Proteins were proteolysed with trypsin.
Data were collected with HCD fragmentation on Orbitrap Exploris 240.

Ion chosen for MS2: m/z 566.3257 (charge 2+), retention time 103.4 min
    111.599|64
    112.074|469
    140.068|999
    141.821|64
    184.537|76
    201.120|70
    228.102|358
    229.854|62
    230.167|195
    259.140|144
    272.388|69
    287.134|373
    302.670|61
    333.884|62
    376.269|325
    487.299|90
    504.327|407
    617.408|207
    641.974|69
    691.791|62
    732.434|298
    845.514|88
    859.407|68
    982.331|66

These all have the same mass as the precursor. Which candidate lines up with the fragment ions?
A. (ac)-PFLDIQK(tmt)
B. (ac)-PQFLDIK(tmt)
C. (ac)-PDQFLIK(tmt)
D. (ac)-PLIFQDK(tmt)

Answer: A

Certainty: 99%
Peak identities: y1 376.269; y2 504.327; y3 617.408; y4 732.434; y5 845.514; b1 140.068; b2 287.134; y2-NH3 487.299; a1 112.074; a2 259.140; intact tag 230.167